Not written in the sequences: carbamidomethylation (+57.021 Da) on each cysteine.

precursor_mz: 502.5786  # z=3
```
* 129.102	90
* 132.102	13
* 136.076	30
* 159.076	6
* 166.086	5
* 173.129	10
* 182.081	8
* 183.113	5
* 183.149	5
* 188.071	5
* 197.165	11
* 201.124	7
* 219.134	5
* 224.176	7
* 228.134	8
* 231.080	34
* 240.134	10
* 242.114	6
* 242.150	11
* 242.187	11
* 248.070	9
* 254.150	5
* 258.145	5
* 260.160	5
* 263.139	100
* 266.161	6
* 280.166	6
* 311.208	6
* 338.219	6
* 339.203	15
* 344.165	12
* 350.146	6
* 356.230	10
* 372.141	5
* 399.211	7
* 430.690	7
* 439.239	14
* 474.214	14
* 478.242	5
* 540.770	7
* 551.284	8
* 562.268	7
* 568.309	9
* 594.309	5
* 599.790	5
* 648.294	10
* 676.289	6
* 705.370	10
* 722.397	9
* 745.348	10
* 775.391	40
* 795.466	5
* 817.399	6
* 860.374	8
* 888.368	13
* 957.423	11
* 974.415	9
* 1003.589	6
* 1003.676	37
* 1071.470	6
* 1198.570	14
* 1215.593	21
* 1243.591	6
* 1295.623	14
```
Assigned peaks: 136.076 Imm-Y, 166.086 y1, 224.176 b2-H2O, 242.187 b2, 263.139 y2, 338.219 b3-H2O, 339.203 b3-NH3, 350.146 internal PDH, 356.230 b3, 478.242 internal PDHK, 540.770 b9²⁺, 551.284 b5-NH3, 568.309 b5, 705.370 b6, 1215.593 a10, 1243.591 b10
Call: KLNPDHKSCYPF
Estimated probability: 0.99
Calculated monoisotopic mass: 1504.7133 Da
Precursor error: +0.5 ppm
Bond coverage: 7 of 11
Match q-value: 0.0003
Source protein: J domain-containing protein (dnj-7, P91189)
Taxon: Caenorhabditis elegans
Order not shown by the fragments: K1-L2, P4-D5, K7-C9

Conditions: The sample comes from Caenorhabditis elegans. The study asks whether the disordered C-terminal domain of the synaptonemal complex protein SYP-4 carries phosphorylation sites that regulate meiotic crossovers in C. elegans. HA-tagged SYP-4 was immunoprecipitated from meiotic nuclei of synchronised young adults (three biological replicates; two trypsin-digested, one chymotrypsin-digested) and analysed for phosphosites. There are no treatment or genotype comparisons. For digestion, chymotrypsin was used.